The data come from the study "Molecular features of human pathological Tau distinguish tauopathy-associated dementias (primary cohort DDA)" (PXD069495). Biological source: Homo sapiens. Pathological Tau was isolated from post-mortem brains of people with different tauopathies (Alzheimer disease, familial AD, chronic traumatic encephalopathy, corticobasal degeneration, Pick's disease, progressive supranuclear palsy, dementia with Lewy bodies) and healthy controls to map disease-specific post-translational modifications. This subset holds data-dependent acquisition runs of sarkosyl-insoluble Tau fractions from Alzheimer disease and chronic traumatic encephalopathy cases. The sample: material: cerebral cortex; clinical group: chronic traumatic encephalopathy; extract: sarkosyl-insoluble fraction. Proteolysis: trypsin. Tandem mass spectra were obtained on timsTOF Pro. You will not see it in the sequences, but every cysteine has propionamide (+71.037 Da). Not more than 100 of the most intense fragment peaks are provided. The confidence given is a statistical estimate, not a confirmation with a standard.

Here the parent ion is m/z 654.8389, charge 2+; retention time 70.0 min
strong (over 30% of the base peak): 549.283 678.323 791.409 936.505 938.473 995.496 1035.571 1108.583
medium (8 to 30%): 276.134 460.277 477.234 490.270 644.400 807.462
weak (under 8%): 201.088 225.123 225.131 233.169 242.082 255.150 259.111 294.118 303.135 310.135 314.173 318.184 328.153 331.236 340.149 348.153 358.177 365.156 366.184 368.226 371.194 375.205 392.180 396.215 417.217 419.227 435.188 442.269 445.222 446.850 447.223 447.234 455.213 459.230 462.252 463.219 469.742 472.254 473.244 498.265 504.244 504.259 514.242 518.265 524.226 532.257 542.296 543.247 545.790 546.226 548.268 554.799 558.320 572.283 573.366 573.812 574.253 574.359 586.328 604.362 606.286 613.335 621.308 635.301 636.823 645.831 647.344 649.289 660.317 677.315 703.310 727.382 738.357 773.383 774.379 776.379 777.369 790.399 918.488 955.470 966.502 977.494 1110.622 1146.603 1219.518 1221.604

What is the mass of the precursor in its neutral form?
(m/z − 1.00728) × 2 = 1307.663 Da.

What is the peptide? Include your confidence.
AELGFLESCLR (99%)

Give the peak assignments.
462.25 [y3 +CLR], 549.28 [y4 +S], 678.32 [y5 +E], 791.41 [y6 +L], 396.22 [y6++], 938.47 [y7 +F], 469.74 [y7++], 995.50 [y8 +G], 1108.58 [y9 +L], 554.80 [y9++], 201.09 [b2 +AE], 314.17 [b3 +L], 371.19 [b4 +G], 518.27 [b5 +F], 445.22 [y3-NH3], 532.26 [y4-NH3], 660.32 [y5-H2O], 774.38 [y6-NH3], 977.49 [y8-H2O], 545.79 [y9-H2O++], 613.34 [b6-H2O], 490.27 [a5], 645.83 [precursor-H2O++], 318.18 [int LGF], 447.22 [int ELGF], 477.23 [int FLES]

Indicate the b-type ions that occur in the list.
b2, b3, b4 and b5.

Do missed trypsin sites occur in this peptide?
No.

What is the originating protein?
Geranylgeranyl transferase type-2 subunit alpha (RABGGTA, Q92696), residues 91 to 101.